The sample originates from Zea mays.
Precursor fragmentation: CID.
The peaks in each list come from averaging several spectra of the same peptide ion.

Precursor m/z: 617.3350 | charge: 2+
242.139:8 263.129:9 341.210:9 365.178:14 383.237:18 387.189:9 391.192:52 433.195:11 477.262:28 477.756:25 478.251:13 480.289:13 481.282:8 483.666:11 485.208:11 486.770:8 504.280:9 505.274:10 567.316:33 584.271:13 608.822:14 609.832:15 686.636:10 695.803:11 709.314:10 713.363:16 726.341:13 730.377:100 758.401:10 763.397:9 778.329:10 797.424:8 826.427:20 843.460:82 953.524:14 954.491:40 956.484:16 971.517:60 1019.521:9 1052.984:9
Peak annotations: int VQL (341.210), y3 (383.237), b3 (391.192), y8-H2O²⁺ (477.262), y8-H2O²⁺+i (477.756), y8-H2O²⁺+2i (478.251), y4 (480.289), int YSPH (485.208), b4 (504.280), y5 (567.316), y6 (730.377), y7-NH3 (826.427), y7 (843.460), y8-NH3 (954.491), y8 (971.517)
Leading candidate: YVQLYSPHVK, 99%
Molecular formula: C59H88N14O15
Intensity explained: 65%
Bond coverage: 6 of 9
Order not shown by the fragments: Y1-V2, H8-K10